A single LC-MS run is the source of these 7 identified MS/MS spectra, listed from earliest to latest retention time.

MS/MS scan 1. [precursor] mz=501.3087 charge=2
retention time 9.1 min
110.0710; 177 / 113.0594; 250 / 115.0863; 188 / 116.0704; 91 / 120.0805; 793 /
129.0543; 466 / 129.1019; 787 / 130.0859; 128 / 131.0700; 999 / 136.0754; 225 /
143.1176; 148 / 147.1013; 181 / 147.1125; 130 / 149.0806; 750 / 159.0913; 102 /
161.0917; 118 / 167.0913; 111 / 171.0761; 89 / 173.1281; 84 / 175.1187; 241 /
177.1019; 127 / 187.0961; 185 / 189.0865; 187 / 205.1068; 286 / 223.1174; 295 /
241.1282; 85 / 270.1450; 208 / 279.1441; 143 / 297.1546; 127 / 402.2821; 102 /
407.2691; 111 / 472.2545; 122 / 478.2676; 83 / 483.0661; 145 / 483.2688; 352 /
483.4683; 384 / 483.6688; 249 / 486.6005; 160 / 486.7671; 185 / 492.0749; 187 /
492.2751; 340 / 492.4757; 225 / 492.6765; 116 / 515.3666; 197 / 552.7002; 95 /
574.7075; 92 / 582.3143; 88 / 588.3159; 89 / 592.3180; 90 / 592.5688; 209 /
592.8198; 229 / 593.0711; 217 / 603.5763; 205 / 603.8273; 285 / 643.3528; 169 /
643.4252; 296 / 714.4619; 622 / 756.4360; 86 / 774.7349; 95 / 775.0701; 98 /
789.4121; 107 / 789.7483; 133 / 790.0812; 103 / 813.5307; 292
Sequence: STVAQIVKR
Reliability: 99%
Calculated mass: 1000.6029 Da; Matched intensity: 17%; Bond coverage: 6 of 8; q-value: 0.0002; Protein: ATP synthase subunit alpha, mitochondrial (blw, P35381)
Explained peaks: 714.4619 (y6), 643.4252 (y5), 813.5307 (y7), 175.1187 (y1), 270.1450 (b3-H2O), 515.3666 (y4), 189.0865 (b2), 161.0917 (a2), 407.2691 (y7^2), 402.2821 (y3), 171.0761 (b2-H2O)

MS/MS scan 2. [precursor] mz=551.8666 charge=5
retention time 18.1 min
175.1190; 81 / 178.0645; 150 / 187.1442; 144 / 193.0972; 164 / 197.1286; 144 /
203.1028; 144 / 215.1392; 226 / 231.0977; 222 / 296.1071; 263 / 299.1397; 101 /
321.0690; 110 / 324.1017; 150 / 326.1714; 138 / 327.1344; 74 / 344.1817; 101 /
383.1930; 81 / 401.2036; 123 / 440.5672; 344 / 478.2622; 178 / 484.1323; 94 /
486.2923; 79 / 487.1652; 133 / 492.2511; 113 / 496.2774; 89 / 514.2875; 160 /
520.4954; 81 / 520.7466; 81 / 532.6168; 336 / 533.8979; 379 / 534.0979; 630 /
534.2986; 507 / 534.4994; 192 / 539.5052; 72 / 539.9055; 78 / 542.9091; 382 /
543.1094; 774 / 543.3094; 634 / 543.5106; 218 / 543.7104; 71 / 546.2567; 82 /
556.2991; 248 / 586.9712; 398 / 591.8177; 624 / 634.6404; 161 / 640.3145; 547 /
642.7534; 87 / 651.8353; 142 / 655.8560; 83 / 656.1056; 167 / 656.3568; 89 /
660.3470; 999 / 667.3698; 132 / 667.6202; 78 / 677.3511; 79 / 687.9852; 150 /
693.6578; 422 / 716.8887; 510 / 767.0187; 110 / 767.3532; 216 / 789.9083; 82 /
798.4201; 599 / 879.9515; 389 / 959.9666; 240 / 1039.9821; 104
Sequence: ITELGYC(cam)C(cam)YYIHAKMAQAHRNR
Reliability: 99%
Calculated mass: 2754.2941 Da; Matched intensity: 63%; Bond coverage: 14 of 21; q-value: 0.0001; Protein: ATP-dependent RNA helicase me31b (me31B, P23128)
Explained peaks: 660.3470 (y11^2), 591.8177 (y10^2), 798.4201 (y13^2), 640.3145 (y15^3), 716.8887 (y12^2), 693.6578 (y16^3), 586.9712 (y14^3), 879.9515 (y14^2), 440.5672 (y11^3), 532.6168 (y13^3), 296.1071 (internal-YC(cam)-CO), 556.2991 (y9^2), 959.9666 (y15^2), 215.1392 (b2), 231.0977 (internal-TE), 767.3532 (y18^3 13C), 478.2622 (y12^3), 514.2875 (b5), 324.1017 (internal-YC(cam)), 197.1286 (b2-H2O), 187.1442 (a2), 203.1028 (internal-TE-CO), 651.8353 (y11-NH3^2), 326.1714 (b3-H2O), 487.1652 (internal-C(cam)YY), 401.2036 (internal-TELG), 492.2511 (y8^2), 321.0690 (internal-C(cam)C(cam)), 767.0187 (y18^3), 1039.9821 (y16^2), 344.1817 (b3), 299.1397 (internal-YY-CO), 484.1323 (internal-YC(cam)C(cam)), 496.2774 (b5-H2O), 789.9083 (y13-NH3^2), 175.1190 (y1), 677.3511 (b6), 486.2923 (a5), 327.1344 (internal-YY)

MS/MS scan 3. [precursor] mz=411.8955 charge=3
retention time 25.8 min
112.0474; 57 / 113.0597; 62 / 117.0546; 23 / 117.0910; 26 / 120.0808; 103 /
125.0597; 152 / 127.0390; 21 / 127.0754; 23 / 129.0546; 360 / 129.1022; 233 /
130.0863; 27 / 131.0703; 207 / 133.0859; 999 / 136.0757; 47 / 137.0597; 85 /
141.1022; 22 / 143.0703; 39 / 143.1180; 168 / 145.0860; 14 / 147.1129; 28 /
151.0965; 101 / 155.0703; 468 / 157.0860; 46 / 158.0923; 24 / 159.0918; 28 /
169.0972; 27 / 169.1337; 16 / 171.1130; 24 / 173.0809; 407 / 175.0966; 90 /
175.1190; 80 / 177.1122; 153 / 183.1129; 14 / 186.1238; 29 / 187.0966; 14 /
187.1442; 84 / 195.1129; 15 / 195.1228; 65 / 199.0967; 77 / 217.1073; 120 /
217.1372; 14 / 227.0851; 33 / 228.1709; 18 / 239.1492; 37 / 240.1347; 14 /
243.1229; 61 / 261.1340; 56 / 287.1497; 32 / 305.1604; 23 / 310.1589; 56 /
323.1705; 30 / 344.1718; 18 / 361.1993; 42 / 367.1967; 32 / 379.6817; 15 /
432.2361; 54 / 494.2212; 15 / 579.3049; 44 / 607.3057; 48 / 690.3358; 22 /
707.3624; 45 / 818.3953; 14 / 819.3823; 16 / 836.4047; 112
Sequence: GLVKEQFAWR
Reliability: 90%
Calculated mass: 1232.6666 Da; Matched intensity: 15%; Bond coverage: 7 of 9; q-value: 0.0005
Explained peaks: 143.1180 (a2), 836.4047 (y6), 120.0808 (imm(F)), 175.1190 (y1), 432.2361 (y3), 707.3624 (y5), 579.3049 (y4), 361.1993 (y2), 159.0918 (imm(W)), 158.0923 (y1-NH3), 171.1130 (b2), 690.3358 (y5-NH3), 344.1718 (y2-NH3), 819.3823 (y6-NH3), 818.3953 (y6-H2O)

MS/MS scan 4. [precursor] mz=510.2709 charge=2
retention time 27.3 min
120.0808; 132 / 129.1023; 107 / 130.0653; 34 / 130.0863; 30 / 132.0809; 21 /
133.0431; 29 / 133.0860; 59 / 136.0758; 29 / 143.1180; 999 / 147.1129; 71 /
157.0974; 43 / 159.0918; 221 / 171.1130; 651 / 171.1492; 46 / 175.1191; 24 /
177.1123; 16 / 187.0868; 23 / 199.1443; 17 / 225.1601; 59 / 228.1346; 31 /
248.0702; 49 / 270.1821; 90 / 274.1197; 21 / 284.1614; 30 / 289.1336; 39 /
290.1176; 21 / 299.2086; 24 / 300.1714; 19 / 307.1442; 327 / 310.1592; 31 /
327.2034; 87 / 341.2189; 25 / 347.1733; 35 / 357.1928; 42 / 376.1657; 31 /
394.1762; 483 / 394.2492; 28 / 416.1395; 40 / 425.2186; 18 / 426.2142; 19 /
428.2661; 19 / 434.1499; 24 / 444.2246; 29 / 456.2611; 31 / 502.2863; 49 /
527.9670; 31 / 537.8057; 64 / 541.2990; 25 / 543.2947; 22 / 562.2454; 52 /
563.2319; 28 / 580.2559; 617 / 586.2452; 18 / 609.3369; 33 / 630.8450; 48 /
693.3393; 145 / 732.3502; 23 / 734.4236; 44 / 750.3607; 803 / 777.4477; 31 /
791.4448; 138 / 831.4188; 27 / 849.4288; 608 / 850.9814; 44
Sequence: AVVGIWSC(cam)K
Reliability: 99%
Calculated mass: 1018.5270 Da; Matched intensity: 84%; Bond coverage: 7 of 8; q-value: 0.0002; Protein: Large ribosomal subunit protein eL43 (RpL37A, Q9VMU4)
Explained peaks: 143.1180 (a2), 750.3607 (y6), 171.1130 (b2), 580.2559 (y4), 849.4288 (y7), 394.1762 (y3), 307.1442 (y2), 159.0918 (imm(W)), 693.3393 (y5), 129.1023 (y1-H2O), 270.1821 (b3), 327.2034 (b4), 147.1129 (y1), 562.2454 (y4-H2O), 248.0702 (internal-SC(cam)), 171.1492 (internal-VV-CO), 157.0974 (internal-VG), 357.1928 (internal-GIW), 416.1395 (internal-WSC(cam)-H2O), 289.1336 (y2-H2O), 347.1733 (y5^2), 456.2611 (internal-VGIW), 376.1657 (y3-H2O), 130.0863 (y1-NH3), 133.0431 (imm(C(cam))), 444.2246 (internal-GIWS), 563.2319 (y4-NH3), 831.4188 (y7-H2O), 299.2086 (a4), 434.1499 (internal-WSC(cam)), 732.3502 (y6-H2O), 274.1197 (internal-WS), 290.1176 (y2-NH3), 300.1714 (internal-IW), 425.2186 (y7^2), 199.1443 (internal-VV)

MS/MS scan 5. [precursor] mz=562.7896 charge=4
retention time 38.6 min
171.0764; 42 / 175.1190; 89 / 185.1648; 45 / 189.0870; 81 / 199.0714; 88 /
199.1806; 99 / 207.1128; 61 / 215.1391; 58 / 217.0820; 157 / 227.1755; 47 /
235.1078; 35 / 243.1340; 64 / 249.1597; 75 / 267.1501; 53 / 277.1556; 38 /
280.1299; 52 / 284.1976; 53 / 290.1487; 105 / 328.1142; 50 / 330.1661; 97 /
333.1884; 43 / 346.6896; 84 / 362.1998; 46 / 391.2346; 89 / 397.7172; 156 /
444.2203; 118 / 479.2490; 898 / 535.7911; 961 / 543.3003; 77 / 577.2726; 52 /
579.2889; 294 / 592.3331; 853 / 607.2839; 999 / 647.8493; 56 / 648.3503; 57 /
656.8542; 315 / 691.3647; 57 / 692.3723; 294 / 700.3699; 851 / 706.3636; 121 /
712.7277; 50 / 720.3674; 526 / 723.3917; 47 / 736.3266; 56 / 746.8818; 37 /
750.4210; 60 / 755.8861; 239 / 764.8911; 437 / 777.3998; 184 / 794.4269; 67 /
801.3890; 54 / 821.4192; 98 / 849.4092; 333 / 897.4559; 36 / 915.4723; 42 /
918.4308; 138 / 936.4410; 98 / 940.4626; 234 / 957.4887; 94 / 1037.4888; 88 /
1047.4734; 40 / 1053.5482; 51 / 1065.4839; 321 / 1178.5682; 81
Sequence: ARESYIESELIYAYARTGR
Reliability: 99%
Calculated mass: 2247.1284 Da; Matched intensity: 91%; Bond coverage: 12 of 18; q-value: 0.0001; Protein: Clathrin heavy chain (Chc, P29742)
Explained peaks: 607.2839 (b5), 535.7911 (y9^2), 479.2490 (y8^2), 592.3331 (y10^2), 700.3699 (y12^2), 720.3674 (b6), 764.8911 (y13^2), 849.4092 (b7), 1065.4839 (b9), 656.8542 (y11^2), 579.2889 (a5), 692.3723 (a6), 755.8861 (y13-H2O^2), 940.4626 (y8-NH3), 777.3998 (y7-NH3), 217.0820 (internal-ES), 397.7172 (y7^2), 918.4308 (b8-H2O), 706.3636 (y6-NH3), 444.2203 (b4), 199.1806 (internal-LI-CO), 821.4192 (a7), 936.4410 (b8), 330.1661 (internal-IES), 957.4887 (y8), 175.1190 (y1), 199.0714 (internal-ES-H2O), 1037.4888 (a9), 189.0870 (internal-ES-CO), 1178.5682 (b10), 543.3003 (y5-NH3), 249.1597 (internal-YI-CO), 794.4269 (y7), 243.1340 (internal-IE), 207.1128 (internal-YA-CO), 215.1391 (internal-IE-CO), 691.3647 (y12-H2O^2), 648.3503 (y11-H2O^2 13C), 647.8493 (y11-H2O^2), 1053.5482 (y9-NH3), 227.1755 (internal-LI), 723.3917 (y6), 362.1998 (y6^2), 333.1884 (y3), 1047.4734 (b9-H2O), 277.1556 (internal-YI), 235.1078 (internal-YA)

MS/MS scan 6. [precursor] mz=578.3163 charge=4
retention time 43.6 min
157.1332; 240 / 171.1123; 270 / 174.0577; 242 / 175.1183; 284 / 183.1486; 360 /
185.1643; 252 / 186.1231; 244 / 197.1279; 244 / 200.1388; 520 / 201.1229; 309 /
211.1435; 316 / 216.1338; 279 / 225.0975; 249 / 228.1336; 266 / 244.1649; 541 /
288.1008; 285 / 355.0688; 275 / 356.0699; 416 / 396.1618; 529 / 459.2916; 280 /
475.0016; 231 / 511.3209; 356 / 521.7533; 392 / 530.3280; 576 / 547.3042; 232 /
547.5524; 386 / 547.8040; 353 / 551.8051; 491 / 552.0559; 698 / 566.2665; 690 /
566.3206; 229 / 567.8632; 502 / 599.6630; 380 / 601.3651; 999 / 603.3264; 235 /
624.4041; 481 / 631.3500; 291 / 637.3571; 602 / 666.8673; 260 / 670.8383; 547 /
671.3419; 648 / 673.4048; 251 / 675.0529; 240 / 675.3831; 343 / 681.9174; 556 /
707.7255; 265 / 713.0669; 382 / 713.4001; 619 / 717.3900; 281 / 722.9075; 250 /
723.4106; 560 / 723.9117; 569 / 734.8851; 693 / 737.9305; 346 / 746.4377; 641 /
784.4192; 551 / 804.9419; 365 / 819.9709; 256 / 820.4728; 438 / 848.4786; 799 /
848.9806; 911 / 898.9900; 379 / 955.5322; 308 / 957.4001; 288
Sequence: (ac)-MNILTKVKYSC(cam)RVSSVLNR
Reliability: 99%
Calculated mass: 2309.2348 Da; Matched intensity: 25%; Bond coverage: 8 of 18; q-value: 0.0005; Protein: GEO11079p1 (Dmel\CG34213, A2VEK1)
Explained peaks: 734.8851 (y12^2), 671.3419 (y11^2 13C), 713.4001 (y18^3 13C), 637.3571 (y16^3), 784.4192 (y13^2), 670.8383 (y11^2), 713.0669 (y18^3), 599.6630 (y15^3), 898.9900 (y15^2), 675.3831 (y17^3 13C), 955.5322 (y16^2), 288.1008 (b2), 175.1183 (y1), 174.0577 (b1), 675.0529 (y17^3)

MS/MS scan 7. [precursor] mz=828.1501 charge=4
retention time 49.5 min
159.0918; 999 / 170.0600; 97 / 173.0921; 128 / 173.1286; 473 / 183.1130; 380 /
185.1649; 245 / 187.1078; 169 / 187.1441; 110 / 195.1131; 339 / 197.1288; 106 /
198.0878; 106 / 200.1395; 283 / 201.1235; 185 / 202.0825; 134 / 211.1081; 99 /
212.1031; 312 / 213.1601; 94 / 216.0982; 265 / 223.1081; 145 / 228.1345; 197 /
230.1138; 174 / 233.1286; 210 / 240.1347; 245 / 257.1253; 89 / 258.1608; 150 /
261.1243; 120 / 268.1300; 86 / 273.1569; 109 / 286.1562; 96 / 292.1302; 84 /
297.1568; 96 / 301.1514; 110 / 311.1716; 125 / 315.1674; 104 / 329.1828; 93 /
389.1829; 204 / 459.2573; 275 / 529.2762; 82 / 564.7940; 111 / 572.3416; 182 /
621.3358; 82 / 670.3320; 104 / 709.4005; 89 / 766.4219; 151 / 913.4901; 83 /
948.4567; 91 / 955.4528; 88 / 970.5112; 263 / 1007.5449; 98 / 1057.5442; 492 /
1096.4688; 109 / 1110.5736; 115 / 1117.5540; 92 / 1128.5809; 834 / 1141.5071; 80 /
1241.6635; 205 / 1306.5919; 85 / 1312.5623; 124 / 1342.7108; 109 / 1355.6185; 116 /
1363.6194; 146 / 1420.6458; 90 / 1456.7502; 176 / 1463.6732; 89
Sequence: ATGAQSAYC(cam)C(cam)WKQVEINTIASGFGHLGPASK
Reliability: 90%
Calculated mass: 3308.5707 Da; Matched intensity: 55%; Bond coverage: 14 of 30; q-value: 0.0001; Protein: Glutathione synthetase (Gss2, Q86B44)
Explained peaks: 159.0918 (imm(W)), 1128.5809 (y12), 1057.5442 (y11), 212.1031 (b3-H2O), 200.1395 (internal-QV-CO), 459.2573 (y5), 216.0982 (internal-QS), 970.5112 (y10), 1241.6635 (y13), 228.1345 (internal-QV), 572.3416 (y6), 1456.7502 (y15), 230.1138 (b3), 766.4219 (y8), 173.0921 (b2), 311.1716 (internal-INT-H2O), 1110.5736 (y12-H2O), 564.7940 (y12^2), 301.1514 (b4), 273.1569 (a4), 1342.7108 (y14), 198.0878 (internal-QS-H2O), 329.1828 (internal-INT), 709.4005 (y7), 257.1253 (internal-GAQ), 292.1302 (internal-SGF), 913.4901 (y9), 529.2762 (y11^2), 621.3358 (y13^2)

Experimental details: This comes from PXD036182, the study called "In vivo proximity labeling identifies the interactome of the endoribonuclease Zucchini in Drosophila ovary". Sample origin: Drosophila melanogaster. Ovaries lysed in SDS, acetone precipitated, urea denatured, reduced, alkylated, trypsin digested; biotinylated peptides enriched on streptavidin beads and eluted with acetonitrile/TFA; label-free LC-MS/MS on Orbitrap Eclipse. Sample details: material: ovary; genotype: transgenic Zucchini-TurboID; treatment: bait: Zucchini-TurboID; extract: streptavidin-enriched biotinylated peptides. The digesting enzyme was trypsin. Instrument: Orbitrap Eclipse (fragmentation by HCD).